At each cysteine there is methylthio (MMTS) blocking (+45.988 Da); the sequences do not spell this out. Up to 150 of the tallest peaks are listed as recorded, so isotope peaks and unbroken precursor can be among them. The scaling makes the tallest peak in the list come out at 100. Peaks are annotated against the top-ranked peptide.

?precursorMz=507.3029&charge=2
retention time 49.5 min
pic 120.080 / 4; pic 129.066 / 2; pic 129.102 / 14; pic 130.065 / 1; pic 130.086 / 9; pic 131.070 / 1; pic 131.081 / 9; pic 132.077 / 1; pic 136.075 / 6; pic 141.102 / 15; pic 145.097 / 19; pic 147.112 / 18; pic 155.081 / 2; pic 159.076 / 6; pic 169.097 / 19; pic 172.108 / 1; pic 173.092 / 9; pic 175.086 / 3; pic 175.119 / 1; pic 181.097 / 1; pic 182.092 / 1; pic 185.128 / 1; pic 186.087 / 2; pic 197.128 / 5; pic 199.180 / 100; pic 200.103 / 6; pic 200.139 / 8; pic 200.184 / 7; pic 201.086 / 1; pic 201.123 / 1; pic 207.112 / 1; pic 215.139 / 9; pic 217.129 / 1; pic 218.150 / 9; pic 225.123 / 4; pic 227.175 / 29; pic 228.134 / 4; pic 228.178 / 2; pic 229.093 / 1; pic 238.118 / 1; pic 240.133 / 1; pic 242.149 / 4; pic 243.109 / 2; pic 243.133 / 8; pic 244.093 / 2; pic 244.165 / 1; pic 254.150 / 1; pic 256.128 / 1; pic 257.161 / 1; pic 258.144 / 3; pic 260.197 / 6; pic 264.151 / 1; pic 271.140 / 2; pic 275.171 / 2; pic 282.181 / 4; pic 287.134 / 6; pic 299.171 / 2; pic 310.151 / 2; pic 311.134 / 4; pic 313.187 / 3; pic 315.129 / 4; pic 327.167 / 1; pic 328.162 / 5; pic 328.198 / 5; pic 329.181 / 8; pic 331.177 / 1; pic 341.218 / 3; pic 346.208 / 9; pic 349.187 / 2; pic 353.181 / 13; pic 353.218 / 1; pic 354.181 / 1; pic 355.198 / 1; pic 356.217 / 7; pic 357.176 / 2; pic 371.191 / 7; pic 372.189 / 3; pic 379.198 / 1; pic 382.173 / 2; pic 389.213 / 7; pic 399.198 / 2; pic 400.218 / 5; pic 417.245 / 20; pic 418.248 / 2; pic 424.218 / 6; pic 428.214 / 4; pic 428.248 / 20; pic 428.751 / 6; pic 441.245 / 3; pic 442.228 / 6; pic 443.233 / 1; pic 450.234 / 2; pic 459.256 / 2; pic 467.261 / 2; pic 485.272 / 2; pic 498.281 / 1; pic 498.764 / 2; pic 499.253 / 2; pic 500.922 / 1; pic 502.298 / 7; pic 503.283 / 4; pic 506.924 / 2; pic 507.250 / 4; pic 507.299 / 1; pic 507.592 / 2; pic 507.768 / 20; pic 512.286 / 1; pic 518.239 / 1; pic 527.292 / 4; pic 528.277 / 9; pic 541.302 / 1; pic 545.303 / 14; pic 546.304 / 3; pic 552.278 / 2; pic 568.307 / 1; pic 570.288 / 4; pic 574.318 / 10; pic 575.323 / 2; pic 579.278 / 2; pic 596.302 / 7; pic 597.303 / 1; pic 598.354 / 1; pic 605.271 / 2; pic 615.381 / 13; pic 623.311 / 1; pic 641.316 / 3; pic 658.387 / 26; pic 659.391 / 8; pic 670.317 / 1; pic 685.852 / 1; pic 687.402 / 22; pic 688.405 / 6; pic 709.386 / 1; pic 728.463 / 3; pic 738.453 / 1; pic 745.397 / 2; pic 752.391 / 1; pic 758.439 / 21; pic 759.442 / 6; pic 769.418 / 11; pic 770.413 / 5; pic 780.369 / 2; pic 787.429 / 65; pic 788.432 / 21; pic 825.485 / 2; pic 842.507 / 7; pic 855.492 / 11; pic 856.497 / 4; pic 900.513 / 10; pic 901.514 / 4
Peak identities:
129.102 → y(1)-H2O
130.086 → y(1)-NH3
147.112 → y(1)
172.108 → QA-CO internal
199.180 → a(2)
200.103 → QA internal
200.139 → y(2)-H2O
200.184 → a(2) M+1
201.123 → y(2)-NH3
215.139 → IE-CO internal
218.150 → y(2)
225.123 → IE-H2O internal
227.175 → b(2)
228.178 → b(2) M+1
242.149 → LQ internal
243.133 → IE internal
271.140 → AQA internal
313.187 → LQA internal
328.162 → QAQ internal
328.198 → y(3)-H2O
329.181 → y(3)-NH3
346.208 → y(3)
353.181 → ELQ-H2O internal
354.181 → ELQ-H2O internal M+1
356.217 → b(3)
371.191 → ELQ internal
399.198 → QAQA internal
400.218 → y(4)-NH3
417.245 → y(4)
418.248 → y(4) M+1
441.245 → LQAQ internal
442.228 → ELQA internal
443.233 → ELQA internal M+1
507.299 → prec²⁺
528.277 → y(5)-NH3
545.303 → y(5)
546.304 → y(5) M+1
658.387 → y(6)
659.391 → y(6) M+1
769.418 → y(7)-H2O
787.429 → y(7)
788.432 → y(7) M+1
900.513 → y(8)
901.514 → y(8) M+1
Top candidate: LIELQAQAK
Estimated confidence: 99%
Precursor error: -0.4 ppm
Cleavages seen: 8 of 8
Order not shown by the fragments: none

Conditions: Origin (species): Marchantia polymorpha. Digestion of the proteins employed trypsin. MS/MS on Orbitrap Exploris 480, fragmentation by HCD.